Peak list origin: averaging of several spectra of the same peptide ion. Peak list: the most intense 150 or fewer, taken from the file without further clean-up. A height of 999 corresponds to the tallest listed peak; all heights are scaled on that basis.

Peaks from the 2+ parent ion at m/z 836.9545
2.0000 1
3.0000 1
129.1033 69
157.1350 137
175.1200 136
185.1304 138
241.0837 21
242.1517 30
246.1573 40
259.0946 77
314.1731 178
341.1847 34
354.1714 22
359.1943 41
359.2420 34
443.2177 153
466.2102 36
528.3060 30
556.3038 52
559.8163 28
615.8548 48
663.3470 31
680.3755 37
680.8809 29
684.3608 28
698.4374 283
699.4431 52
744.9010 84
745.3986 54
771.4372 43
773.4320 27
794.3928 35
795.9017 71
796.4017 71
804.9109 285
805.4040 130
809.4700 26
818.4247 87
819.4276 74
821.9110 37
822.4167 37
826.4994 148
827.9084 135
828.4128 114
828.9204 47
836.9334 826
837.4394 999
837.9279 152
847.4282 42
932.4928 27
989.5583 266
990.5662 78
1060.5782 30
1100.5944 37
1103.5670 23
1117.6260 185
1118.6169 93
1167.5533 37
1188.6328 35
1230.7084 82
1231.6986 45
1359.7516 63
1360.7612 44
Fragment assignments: 175.12 (y1), 246.16 (y2), 359.24 (y3), 698.44 (y6), 826.50 (y7), 989.56 (y8), 1117.63 (y9), 1230.71 (y10), 615.85 (y10++), 1359.75 (y11), 680.38 (y11++), 744.90 (y12++), 185.13 (b2), 314.17 (b3), 443.22 (b4), 556.30 (b5), 684.36 (b6), 847.43 (b7), 809.47 (y7-NH3), 1100.59 (y9-NH3), 157.14 (a2), 528.31 (a5), 819.43 (a7), 241.08 (internal EE-H2O), 242.15 (internal LQ), 259.09 (internal EE), 680.88 (y11++ isotope), 699.44 (y6 isotope), 745.40 (y12++ isotope), 990.57 (y8 isotope), 1118.62 (y9 isotope), 1231.70 (y10 isotope), 1360.76 (y11 isotope)
Sequence: AIEELQYQPNKLAR (confidence 99%)
Mods: none
Molecular formula: C74H121N21O23
Intensity explained: 45%
Source protein: Uncharacterized HTH-type transcriptional regulator YcjW (ycjW, P77615)
Species: Escherichia coli
Residues the ladder does not order: A1-I2, P9-K11

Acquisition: The biological source of the sample is Escherichia coli. The peptide ions were fragmented by HCD.